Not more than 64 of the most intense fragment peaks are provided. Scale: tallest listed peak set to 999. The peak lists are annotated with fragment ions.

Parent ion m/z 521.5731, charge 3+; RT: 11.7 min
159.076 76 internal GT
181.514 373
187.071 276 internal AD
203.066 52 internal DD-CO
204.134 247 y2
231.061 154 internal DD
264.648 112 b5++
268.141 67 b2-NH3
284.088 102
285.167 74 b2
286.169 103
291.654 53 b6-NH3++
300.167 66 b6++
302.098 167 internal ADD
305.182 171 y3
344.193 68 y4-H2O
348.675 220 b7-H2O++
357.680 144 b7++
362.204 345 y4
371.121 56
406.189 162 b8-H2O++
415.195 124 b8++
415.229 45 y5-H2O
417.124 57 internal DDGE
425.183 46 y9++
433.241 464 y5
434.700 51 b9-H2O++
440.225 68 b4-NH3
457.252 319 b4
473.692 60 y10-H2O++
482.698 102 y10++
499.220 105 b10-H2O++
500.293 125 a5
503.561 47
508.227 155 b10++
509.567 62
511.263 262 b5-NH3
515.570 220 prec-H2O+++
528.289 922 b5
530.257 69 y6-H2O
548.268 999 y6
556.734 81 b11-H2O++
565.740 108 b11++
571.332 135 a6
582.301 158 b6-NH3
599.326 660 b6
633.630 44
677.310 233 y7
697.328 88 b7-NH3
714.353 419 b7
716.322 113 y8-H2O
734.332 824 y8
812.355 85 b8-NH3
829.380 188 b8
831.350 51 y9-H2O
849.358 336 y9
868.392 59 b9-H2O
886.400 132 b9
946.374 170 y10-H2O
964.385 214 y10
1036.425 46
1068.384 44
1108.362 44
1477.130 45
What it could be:
  QRTAAADDGEDAGTGK (high, 99%)
PTMs: none | Error: +0.4 ppm | Taxon: Chlamydomonas reinhardtii | Neutral mass: 1561.697 Da

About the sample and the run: The sample comes from Chlamydomonas reinhardtii. Sample details: strain: CC-4422 (dhc1b-3, mt+); genotype: dhc1b-3 temperature-sensitive dynein-2 heavy chain mutant; material: cilia; treatment: 34 °C for 10 hours, in situ DSSO cross-linking; medium: Tris-acetate-phosphate (TAP); extract: DSSO cross-linked peptides, size exclusion chromatography fraction; fraction: SEC B12. Digested with trypsin. The instrument used was Orbitrap Eclipse.